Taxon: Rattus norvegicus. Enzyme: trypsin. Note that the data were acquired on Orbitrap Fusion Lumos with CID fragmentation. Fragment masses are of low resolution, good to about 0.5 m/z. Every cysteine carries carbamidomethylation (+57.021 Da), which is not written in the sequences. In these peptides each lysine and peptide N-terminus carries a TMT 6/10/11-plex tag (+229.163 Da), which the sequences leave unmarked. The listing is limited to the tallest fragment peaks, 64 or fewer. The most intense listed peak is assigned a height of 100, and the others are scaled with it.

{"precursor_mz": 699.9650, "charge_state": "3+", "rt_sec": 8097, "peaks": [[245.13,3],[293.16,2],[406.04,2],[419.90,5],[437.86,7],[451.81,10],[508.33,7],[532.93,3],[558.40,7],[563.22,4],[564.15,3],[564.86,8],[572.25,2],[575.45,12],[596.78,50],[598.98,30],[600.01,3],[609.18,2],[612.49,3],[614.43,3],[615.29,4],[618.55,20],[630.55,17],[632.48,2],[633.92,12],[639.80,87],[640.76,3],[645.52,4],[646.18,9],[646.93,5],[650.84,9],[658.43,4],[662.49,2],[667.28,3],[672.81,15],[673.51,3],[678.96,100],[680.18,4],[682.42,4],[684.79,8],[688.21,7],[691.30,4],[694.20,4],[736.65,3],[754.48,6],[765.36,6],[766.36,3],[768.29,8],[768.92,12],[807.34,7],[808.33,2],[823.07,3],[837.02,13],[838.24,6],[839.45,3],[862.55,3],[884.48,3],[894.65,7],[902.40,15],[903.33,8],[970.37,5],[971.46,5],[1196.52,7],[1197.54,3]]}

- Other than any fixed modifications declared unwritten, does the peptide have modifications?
  Yes, report oxidation on M1.

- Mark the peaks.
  {"807.34": "y6", "970.37": "y7 +Y", "1196.52": "y9 +PE", "598.98": "y9^2", "667.28": "y10^2 +H", "765.36": "b4", "902.40": "b5 +H", "451.81": "b5^2", "564.86": "b7^2 +PE", "646.18": "b8^2 +Y", "837.02": "b11^2 +PFH", "596.78": "b12^3 +D", "639.80": "b13^3 +E", "293.16": "y2-H2O", "884.48": "b5-H2O", "633.92": "b13-H2O^3", "768.29": "y12^2 or b10^2", "766.36": "b4+i", "808.33": "y6+i", "903.33": "b5+i", "1197.54": "y9+i"}

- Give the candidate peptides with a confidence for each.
  M(+15.99)WSDHPEYPFHDEY
Match probability: 99%

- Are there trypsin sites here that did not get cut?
  None present.

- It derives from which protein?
  Aldo-keto reductase family 1 member D1 (Akr1d1, P31210), residues 313 to 326.